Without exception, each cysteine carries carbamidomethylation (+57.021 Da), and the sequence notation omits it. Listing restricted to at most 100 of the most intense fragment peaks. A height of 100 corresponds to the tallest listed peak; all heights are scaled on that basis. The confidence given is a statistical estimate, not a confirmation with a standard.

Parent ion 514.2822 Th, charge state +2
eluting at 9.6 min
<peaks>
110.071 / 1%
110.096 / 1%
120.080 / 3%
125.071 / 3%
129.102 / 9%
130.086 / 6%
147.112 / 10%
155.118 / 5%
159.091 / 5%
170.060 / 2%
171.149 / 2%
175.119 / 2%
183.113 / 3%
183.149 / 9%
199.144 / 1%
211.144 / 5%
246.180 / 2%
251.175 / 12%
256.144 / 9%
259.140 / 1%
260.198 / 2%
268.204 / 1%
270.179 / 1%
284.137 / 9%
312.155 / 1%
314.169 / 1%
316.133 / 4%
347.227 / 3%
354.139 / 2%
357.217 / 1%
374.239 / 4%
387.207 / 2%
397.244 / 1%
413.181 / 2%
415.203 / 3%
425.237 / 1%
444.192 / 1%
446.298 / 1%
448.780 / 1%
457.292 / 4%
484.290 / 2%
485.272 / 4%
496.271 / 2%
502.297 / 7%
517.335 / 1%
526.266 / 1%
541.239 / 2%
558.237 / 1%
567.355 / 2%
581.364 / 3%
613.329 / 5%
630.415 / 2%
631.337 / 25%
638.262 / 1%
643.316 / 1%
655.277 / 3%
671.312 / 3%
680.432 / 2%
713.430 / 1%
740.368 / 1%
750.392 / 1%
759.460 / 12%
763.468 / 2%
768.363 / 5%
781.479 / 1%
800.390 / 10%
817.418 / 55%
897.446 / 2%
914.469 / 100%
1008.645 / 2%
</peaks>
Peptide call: LPWEQNLK, almost certain, 99%
Formula: C48H74N12O13; Calculated monoisotopic mass: 1026.5498 Da; Intensity explained: 73%; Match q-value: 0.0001; Precursor neutral mass: 1026.550 Da
Fragment matches:
914.469	y7
817.418	y6
631.337	y5
147.112	y1
800.390	y6-NH3
256.144	internal PW-CO
129.102	y1-H2O
284.137	internal PW
183.149	a2
502.297	y4
130.086	y1-NH3
768.363	b6
211.144	b2
159.091	imm W
613.329	y5-H2O
485.272	y4-NH3
374.239	y3
413.181	internal PWE
484.290	y4-H2O
897.446	y7-NH3
260.198	y2
541.239	internal PWEQ
740.368	a6
357.217	y3-NH3
526.266	b4

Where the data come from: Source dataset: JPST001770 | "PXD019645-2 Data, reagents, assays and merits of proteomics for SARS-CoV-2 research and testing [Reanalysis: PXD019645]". The study provides deep-scale proteomes of cell lines used in SARS-CoV-2 research (Calu-3, Caco-2, ACE2-transfected A549 and Vero E6) and follows proteome changes in Vero E6 cells on viral infection. It also builds spectral libraries for DIA and PRM assays of SARS-CoV-2 proteins. The digesting enzyme was trypsin. Instrument = Orbitrap Fusion Lumos.